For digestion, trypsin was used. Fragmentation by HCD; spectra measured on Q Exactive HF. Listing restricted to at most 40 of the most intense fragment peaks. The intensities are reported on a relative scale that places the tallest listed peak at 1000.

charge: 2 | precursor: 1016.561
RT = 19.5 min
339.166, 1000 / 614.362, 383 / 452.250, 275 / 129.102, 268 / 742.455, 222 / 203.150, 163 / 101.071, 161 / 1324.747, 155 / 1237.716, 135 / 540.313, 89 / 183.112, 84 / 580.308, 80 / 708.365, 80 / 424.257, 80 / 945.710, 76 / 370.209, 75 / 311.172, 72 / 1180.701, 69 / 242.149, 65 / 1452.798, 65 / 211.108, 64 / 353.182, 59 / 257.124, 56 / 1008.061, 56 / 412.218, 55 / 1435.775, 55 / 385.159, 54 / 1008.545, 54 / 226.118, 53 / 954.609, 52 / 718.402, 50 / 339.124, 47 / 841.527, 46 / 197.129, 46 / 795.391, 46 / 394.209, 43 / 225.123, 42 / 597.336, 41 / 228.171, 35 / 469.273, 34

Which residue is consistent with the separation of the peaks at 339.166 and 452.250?
The spacing of 113.084 matches leucine or isoleucine (L/I), whose residue mass is 113.084.

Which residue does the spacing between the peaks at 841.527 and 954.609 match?
The residue mass of leucine or isoleucine (L/I) is 113.084, which matches the gap of 113.082.

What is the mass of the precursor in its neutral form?
Neutral mass: 2031.107 Da; formula: (m/z − 1.00728) × 2.

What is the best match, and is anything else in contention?
[Gln->pyro-Glu]-QVQLQQSGPELVRPGVSVK
Confidence: very high, 99%

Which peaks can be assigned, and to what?
101.071 imm. Q | 129.102 y1-H2O | 183.112 a2 | 211.108 b2 | 228.171 y2-H2O | 242.149 int. QL | 257.124 int. QQ | 311.172 a3 | 339.166 b3 | 370.209 int. QLQ | 424.257 a4 | 452.250 b4 | 469.273 int. VQLQ | 580.308 b5 | 708.365 b6 | 718.402 y14-NH3²⁺ | 742.455 y7 | 795.391 b7 | 841.527 y8 | 954.609 y9 | 1008.061 p-NH3²⁺ | 1180.701 y11 | 1237.716 y12 | 1324.747 y13 | 1435.775 y14-NH3 | 1452.798 y14